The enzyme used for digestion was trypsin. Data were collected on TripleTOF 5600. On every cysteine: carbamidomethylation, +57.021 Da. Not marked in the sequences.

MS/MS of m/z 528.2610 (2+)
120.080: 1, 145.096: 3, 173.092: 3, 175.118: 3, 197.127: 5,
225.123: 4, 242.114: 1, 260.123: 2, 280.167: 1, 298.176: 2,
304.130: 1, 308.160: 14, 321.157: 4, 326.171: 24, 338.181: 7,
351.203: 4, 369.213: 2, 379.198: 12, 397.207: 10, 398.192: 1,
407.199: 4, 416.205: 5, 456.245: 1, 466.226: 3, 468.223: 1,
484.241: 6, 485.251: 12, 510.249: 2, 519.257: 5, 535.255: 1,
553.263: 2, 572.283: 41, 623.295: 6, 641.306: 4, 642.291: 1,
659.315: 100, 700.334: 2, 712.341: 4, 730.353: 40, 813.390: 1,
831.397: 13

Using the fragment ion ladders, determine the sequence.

Precursor (2+) at m/z 528.2610: neutral mass 1054.507 Da.

Stepping through the y ions from the C-terminus, beginning from water plus a proton (19.018):
y1 175.118: +156.100 = R
y2 338.181: +163.063 = Y
y3 485.251: +147.070 = F
y4 572.283: +87.032 = S
y5 659.315: +87.032 = S
y6 730.353: +71.038 = A
y7 831.397: +101.044 = T
Remaining mass between the last y ion and MH+: 224.12 = a gap, left open

b series read N-terminus first; origin at a proton (1.007):
b? 225.123: +224.116 = a gap, left open
b? 326.171: +101.048 = T
b? 397.207: +71.036 = A
b? 484.241: +87.034 = S

Putting the steps together: (224.116 Da)TASSFYR. This is not a full sequence.

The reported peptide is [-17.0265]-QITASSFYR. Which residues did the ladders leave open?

Gap 224.116 -> [-17.0265]-QI (224.116)
Peptide mass: 1054.508 Da (calculated).

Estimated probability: 0.99
Ions assigned: y1 175.118, y2 338.181, y3 485.251, y4 572.283, y5 659.315, y6 730.353, y7 831.397, y7^2+ 416.205, b2 225.123, b3 326.171, b4 397.207, b5 484.241, y2-NH3 321.157, y3-NH3 468.223, y5-H2O 641.306, y5-NH3 642.291, y6-H2O 712.341, y7-H2O 813.390, y7-H2O^2+ 407.199, b3-H2O 308.160, b4-H2O 379.198, b5-H2O 466.226, b6-H2O 553.263, b7-H2O 700.334, a2 197.127, a3 298.176, a4 369.213, a5 456.245, prec-H2O^2+ 519.257, int TA-CO 145.096, int TA 173.092, int TAS-H2O 242.114, int TAS 260.123, imm F 120.080